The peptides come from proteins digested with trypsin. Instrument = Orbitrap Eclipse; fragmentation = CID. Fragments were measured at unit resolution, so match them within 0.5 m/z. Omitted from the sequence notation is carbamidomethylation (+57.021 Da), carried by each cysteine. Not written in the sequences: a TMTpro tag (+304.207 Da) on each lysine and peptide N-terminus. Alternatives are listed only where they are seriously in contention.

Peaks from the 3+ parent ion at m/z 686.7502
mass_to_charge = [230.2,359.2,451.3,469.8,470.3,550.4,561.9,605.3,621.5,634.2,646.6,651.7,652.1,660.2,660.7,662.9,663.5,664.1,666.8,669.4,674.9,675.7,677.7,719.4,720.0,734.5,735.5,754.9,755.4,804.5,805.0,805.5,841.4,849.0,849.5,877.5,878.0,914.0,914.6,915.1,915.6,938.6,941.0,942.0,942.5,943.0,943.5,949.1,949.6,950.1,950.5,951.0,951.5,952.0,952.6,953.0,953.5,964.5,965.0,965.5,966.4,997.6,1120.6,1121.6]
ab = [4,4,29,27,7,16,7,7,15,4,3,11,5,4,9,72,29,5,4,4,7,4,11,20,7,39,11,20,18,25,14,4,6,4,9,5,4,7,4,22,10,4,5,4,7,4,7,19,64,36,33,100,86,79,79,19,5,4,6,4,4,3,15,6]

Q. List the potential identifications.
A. GSGKPSSDLAVK
Confidence: firm
Also possible: none in contention

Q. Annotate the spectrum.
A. 451.3 y1, 469.8 b4++, 550.4 y2, 561.9 b6++, 621.5 y3, 662.9 b8++, 719.4 b9++, 734.5 y4, 735.5 y4 iso1, 754.9 b10++, 804.5 b11++, 849.0 y11++, 849.5 y5, 938.6 b4, 1120.6 y8, 1121.6 y8 iso1

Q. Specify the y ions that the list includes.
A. y1, y2, y3, y4, y5, y8 and y11.

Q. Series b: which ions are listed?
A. b4, b6, b8, b9, b10 and b11.

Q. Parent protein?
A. peptidylprolyl isomerase (KY5_1441c, A0A291Q428), residues 71 to 82.